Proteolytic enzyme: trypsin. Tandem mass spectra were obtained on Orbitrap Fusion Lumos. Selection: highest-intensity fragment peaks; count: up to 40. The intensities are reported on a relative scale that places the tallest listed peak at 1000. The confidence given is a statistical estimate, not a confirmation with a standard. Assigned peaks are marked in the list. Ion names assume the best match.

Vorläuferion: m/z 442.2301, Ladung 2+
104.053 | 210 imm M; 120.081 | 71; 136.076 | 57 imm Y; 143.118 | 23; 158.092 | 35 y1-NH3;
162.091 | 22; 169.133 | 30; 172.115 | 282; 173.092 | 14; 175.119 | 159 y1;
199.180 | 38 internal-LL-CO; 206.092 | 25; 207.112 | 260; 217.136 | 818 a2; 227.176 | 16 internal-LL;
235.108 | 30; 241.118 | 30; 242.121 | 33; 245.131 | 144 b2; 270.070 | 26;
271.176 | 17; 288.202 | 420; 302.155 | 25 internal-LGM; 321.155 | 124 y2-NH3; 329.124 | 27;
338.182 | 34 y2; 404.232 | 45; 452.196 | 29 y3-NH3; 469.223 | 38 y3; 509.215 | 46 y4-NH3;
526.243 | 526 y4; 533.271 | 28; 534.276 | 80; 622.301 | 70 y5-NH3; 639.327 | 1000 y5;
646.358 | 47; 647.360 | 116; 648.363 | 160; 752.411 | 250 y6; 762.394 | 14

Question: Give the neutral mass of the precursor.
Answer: 882.446 Da; that is (m/z − 1.00728) times 2.

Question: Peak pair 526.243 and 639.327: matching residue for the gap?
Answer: The separation is 113.084, consistent with leucine or isoleucine (L/I) at residue mass 113.084.

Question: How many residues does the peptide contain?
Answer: 7 residues.

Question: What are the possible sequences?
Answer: MLLGMYR
P(correct): 99%

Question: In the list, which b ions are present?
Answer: b2.